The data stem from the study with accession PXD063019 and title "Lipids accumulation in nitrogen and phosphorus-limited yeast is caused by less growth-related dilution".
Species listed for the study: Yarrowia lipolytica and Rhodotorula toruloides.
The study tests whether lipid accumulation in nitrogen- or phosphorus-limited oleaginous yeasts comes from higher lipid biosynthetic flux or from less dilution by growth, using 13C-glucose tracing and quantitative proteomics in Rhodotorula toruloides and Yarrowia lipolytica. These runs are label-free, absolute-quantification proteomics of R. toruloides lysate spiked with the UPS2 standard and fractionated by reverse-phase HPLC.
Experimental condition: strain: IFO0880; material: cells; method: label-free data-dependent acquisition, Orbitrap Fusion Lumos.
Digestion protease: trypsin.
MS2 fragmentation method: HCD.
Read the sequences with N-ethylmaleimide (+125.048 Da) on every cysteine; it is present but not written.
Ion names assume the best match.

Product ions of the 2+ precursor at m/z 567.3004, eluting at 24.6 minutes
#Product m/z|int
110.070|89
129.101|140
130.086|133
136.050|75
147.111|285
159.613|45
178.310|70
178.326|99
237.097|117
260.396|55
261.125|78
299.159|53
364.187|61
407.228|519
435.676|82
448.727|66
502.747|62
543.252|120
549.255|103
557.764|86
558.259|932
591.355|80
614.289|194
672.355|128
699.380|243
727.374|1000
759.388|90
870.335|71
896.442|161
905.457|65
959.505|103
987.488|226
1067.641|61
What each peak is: 147.111 [y1] | 407.228 [y3] | 591.355 [y5] | 543.252 [b4] | 614.289 [b5] | 727.374 [b6] | 364.187 [b6^2] | 987.488 [b8] | 129.101 [y1-18] | 130.086 [y1-17] | 699.380 [a6] | 261.125 [internal PY]
ID: REQEALPYK
Estimated confidence: 95%
PTMs: none
Formula: C50H80N14O16
Calculated monoisotopic mass: 1132.5877 Da
Cleavages seen: 4 of 8
Observed mass: 1132.586 Da